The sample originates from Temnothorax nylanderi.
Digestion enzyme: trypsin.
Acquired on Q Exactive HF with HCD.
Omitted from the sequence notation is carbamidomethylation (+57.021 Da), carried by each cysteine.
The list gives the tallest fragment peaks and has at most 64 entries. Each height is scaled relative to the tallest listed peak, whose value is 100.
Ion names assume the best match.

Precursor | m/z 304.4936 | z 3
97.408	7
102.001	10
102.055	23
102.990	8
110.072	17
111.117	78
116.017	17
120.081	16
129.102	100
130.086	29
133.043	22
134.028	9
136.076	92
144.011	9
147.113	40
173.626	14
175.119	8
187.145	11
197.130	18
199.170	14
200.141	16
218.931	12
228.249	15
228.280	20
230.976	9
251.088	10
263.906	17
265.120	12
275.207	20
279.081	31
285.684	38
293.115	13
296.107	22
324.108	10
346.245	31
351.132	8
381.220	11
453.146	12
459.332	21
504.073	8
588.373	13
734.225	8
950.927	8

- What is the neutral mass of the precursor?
  910.459 Da, which is the difference m/z − 1.00728 multiplied by 3.

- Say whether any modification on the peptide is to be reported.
  No modification to report.

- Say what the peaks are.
  147.11 y1 +K, 275.21 y2 +K, 346.25 y3 +A, 173.63 y3^2, 459.33 y4 +I, 588.37 y5 +E, 453.15 b3 +CYE, 129.10 y1-H2O, 130.09 y1-NH3, 285.68 y5-H2O^2, 133.04 a1, 296.11 a2, 102.06 immonium E, 136.08 immonium Y

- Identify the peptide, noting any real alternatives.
  CYEIAKK
Certainty: confident, 99%

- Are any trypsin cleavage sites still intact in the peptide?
  Cleavage was missed after K6, for a total of 1.

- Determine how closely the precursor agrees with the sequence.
  Compared with the calculated m/z (304.4934), the error amounts to +0.8 ppm.